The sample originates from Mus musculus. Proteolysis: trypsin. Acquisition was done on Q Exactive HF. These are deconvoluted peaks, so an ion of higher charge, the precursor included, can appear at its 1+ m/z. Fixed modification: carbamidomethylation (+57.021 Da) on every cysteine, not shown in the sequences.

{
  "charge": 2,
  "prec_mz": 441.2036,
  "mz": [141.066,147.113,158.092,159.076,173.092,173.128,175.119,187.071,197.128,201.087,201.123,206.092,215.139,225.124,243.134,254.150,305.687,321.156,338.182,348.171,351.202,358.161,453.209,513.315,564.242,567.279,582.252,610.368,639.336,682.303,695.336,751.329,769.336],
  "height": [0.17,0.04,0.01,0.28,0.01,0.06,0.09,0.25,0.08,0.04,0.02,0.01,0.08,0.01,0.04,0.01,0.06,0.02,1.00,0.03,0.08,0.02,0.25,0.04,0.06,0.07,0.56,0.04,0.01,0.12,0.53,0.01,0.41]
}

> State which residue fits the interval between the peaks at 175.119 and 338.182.
Spacing 163.063 -> tyrosine (Y), residue mass 163.063.

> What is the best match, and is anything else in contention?
GEIEDYR
How sure: confident, 99%
Alternatives: nothing close

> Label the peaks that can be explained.
158.09 (y1-NH3), 159.08 (a2), 175.12 (y1), 187.07 (b2), 215.14 (EI-CO internal), 225.12 (EI-H2O internal), 243.13 (EI internal), 321.16 (y2-NH3), 338.18 (y2), 348.17 (y5++), 358.16 (IED internal), 453.21 (y3), 564.24 (y4-H2O), 582.25 (y4), 695.34 (y5)